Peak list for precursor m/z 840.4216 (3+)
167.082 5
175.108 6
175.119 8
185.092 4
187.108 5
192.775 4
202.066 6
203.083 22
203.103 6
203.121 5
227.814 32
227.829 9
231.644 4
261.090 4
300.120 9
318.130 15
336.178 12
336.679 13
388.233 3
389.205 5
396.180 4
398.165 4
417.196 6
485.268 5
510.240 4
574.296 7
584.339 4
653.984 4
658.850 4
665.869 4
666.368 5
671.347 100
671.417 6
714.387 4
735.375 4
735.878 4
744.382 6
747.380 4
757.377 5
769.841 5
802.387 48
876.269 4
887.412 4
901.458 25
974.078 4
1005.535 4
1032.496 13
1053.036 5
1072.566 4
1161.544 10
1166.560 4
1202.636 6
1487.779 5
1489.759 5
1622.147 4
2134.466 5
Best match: TTDVTGSIKLADGVEMVMPGENVR
P(correct): 99%
Mods: none | Calculated mass: 2518.2407 Da | Precursor mass error: +0.9 ppm | Matched intensity: 61% | Source protein: Elongation factor Tu (tuf, O69303) | Residues: 340-363 | Protein's organism: Campylobacter jejuni
Annotated peaks:
y1+: 175.119
y3+: 388.233
y5+: 574.296
y6+: 671.347
y6++: 336.178
y7+: 802.387
y8+: 901.458
y9+: 1032.496
y10+: 1161.544
b2+: 203.103
b3+: 318.130
b4+: 417.196
b12+: 1202.636
b15+: 1487.779
b15++: 744.382
b2-H2O+: 185.092
b3-H2O+: 300.120
b8-H2O+: 757.377
b15-H2O++: 735.375
b15-NH3++: 735.878
a2+: 175.108
a4+: 389.205
int(EM): 261.090
int(PGEN): 398.165

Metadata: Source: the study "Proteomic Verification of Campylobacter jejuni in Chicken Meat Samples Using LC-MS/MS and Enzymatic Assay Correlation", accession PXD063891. Sampled organism(s): Campylobacter jejuni. Sample details: material: bacterial colonies isolated from retail chicken meat; medium: selective agar, microaerobic, 37 °C; extract: whole-cell lysate, in-gel trypsin digest. The sample was digested using trypsin. Mass spectrometer used: Orbitrap Exploris 240.